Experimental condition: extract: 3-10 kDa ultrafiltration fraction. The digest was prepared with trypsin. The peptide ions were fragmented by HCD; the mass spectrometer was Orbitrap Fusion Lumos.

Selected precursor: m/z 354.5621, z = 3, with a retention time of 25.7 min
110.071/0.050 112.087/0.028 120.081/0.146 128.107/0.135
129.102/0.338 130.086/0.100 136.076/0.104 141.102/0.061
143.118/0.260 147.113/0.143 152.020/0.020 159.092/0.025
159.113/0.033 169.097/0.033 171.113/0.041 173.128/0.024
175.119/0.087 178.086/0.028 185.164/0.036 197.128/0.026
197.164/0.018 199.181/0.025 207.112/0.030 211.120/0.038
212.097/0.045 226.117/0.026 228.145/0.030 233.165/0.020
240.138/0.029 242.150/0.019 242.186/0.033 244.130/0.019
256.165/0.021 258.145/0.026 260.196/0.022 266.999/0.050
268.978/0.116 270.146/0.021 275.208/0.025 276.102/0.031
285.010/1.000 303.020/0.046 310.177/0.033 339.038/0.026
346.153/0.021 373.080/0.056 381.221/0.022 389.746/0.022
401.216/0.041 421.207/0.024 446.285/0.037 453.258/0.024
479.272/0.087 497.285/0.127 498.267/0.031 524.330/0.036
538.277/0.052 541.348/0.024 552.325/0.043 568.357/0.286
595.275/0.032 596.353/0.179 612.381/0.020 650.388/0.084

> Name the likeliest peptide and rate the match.
GLLKDFLKK 99%

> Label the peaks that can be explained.
m/z 120.081: imm(F)
m/z 129.102: y1-H2O
m/z 130.086: y1-NH3
m/z 143.118: a2
m/z 147.113: y1
m/z 171.113: b2
m/z 275.208: y2
m/z 389.746: y6^2
m/z 446.285: y7^2
m/z 650.388: y5